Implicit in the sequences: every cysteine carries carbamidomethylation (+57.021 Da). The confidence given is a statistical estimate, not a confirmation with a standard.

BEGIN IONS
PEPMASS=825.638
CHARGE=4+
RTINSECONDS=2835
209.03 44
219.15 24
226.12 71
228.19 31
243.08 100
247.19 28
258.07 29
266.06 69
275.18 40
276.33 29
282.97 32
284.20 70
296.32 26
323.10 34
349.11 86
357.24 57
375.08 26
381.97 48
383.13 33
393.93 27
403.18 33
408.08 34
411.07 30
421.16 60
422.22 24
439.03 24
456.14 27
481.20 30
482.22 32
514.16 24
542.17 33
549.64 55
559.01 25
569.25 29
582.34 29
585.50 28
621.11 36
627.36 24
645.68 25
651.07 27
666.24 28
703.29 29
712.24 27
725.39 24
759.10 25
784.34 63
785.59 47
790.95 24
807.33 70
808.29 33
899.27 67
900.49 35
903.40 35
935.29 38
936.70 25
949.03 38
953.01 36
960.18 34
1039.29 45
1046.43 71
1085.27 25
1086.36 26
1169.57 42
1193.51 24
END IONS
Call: NQNVFVQHYIDGKEEMSSFFDYSIHHK
Confidence: strong
Runners-up: none
Share of listed intensity explained: 33%
Taxon: Bacillus subtilis
Neutral mass: 3298.523 Da
Peak annotations:
| m/z | ion |
|---|---|
| 243.08 | b2 |
| 1046.43 | y8 |
| 284.20 | y2 |
| 266.06 | y2-H2O |
| 899.27 | y7 |
| 784.34 | y6 |
| 421.16 | y3 |
| 357.24 | b3 |
| 949.03 | y23^3 |
| 621.11 | y5 |
| 403.18 | y3-H2O |
| 703.29 | b18^3 |
| 456.14 | b4 |
| 1085.27 | y18^2 |
| 1193.51 | y9 |
| 422.22 | y3+i |
| 439.03 | b4-NH3 |

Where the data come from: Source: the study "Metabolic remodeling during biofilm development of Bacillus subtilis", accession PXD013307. The sample was taken from Bacillus subtilis subsp. subtilis NCIB 3610 = ATCC 6051 = DSM 10. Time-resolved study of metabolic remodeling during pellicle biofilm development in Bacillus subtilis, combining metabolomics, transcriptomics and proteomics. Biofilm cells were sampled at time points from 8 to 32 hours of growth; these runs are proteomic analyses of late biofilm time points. Conditions of this sample: strain: NCIB 3610; material: pellicle biofilm cells; time: 32 h. The peptides come from proteins digested with trypsin. The data were collected using HCD fragmentation. Fragments were measured at unit resolution, so match them within 0.5 m/z.